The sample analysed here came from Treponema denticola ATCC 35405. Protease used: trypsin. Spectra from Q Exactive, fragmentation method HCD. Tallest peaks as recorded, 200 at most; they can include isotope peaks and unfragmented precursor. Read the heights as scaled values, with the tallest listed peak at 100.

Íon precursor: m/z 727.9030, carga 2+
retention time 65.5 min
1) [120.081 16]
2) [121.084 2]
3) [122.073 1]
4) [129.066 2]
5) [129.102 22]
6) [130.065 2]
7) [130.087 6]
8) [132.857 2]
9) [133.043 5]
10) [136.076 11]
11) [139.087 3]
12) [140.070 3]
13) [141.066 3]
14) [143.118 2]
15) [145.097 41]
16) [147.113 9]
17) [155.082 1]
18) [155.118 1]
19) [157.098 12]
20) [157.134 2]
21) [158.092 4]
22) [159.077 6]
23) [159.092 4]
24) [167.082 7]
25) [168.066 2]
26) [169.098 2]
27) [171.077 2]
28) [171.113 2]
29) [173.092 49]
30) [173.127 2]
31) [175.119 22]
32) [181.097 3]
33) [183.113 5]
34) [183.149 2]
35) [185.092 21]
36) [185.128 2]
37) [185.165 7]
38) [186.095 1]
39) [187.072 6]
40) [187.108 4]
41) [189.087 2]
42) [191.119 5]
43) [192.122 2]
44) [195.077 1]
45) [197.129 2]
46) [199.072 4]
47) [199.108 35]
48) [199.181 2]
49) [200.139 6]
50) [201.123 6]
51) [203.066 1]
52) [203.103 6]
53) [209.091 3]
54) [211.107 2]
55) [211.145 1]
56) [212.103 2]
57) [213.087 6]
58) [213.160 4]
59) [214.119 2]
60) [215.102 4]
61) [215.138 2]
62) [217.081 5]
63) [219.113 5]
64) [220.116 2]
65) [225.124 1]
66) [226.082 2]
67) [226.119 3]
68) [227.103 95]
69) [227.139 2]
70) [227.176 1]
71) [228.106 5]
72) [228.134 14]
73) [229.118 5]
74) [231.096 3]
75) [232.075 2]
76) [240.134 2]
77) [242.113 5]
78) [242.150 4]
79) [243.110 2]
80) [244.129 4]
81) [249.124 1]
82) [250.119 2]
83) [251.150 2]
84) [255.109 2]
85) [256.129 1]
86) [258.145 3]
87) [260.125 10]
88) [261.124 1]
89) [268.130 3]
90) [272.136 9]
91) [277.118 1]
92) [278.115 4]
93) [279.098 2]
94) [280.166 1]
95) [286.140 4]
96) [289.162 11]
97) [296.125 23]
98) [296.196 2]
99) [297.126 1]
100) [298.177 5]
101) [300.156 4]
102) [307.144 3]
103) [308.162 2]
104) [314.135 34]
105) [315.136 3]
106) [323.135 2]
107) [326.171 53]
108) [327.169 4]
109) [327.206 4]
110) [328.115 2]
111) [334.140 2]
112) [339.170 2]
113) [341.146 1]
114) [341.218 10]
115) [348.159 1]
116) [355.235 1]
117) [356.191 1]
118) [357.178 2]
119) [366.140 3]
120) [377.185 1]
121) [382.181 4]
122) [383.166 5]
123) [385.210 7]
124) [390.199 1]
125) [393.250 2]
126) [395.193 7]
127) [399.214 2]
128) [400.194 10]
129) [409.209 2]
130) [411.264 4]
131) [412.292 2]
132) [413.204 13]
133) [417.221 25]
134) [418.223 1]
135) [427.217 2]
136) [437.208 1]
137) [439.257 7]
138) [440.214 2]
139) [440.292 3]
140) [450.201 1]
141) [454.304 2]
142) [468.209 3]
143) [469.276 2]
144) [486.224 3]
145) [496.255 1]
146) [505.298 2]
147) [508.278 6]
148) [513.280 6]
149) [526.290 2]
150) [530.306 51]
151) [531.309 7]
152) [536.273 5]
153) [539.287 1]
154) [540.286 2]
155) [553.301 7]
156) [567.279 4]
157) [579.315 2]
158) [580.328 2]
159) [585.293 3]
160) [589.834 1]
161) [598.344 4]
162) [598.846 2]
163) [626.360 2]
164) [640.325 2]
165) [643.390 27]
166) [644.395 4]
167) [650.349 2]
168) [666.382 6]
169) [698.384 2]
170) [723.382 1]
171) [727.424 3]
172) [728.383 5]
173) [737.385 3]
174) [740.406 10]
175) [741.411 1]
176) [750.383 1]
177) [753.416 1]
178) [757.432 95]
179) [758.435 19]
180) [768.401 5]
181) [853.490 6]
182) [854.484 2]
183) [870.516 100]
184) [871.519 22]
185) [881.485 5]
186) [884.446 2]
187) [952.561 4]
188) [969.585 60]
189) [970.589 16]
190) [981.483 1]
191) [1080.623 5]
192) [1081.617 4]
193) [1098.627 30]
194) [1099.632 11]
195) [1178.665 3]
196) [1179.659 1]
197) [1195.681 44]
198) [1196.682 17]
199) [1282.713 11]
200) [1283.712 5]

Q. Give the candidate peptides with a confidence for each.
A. TASPEVINIIQNR [0.99]

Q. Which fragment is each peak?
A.
ion	m/z
y7	870.516
internal PE	227.103
y6	757.432
y8	969.585
internal PEV	326.171
y4	530.306
b2	173.092
y10	1195.681
a2	145.097
internal PE-CO	199.108
internal SPE	314.135
y9	1098.627
y5	643.390
y3	417.221
internal SPE-H2O	296.125
y7+i	871.519
y1	175.119
internal SP	185.092
y6+i	758.435
y10+i	1196.682
y8+i	970.589
internal IN	228.134
internal SPEV	413.204
internal SP-CO	157.098
y2	289.162
y9+i	1099.632
y11	1282.713
y3-NH3	400.194
y6-NH3	740.406
internal INI	341.218
b3	260.125
y2-NH3	272.136
internal PEVI	439.257
internal VI-CO	185.165
internal SP-H2O	167.082
internal PEVIN	553.301
y4+i	531.309
internal AS	159.077
internal EV-CO	201.123
internal PEVINI	666.382
internal IN-CO	200.139
y7-NH3	853.490
y4-NH3	513.280
b3-H2O	242.113
internal PE+i	228.106
y11+i	1283.712
y9-H2O	1080.623
internal EV	229.118
y10^2	598.344
internal VI	213.160
internal IQ	242.150
y5+i	644.395
y9-H2O+i	1081.617
y1-NH3	158.092
y8-NH3	952.561
b6-H2O	567.279
internal PE-H2O	209.091
y10-NH3	1178.665
b5-H2O	468.209
internal SPE+i	315.136
b5	486.224
internal AS-H2O	141.066
b6	585.293
internal EV-H2O	211.107
b4-H2O	339.170
internal QN	243.110
y10^2+i	598.846
y5-NH3	626.360
internal INII	454.304
b4	357.178
internal II-CO	199.181
internal NIIQ	469.276
internal PEV-H2O	308.162
b2-H2O	155.082
internal ASP	256.129
y3+i	418.223
y6-NH3+i	741.411
internal IQN	356.191
internal IIQ	355.235
internal SPE-H2O+i	297.126
y10-NH3^2	589.834
internal II	227.176
y10-NH3+i	1179.659
internal SP+i	186.095

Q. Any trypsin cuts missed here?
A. No, none.

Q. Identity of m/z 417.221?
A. At m/z 417.221 the ion is y3, which denotes the last 3 residues (QNR), charge 1+.

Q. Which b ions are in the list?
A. b2, b3, b4, b5 and b6.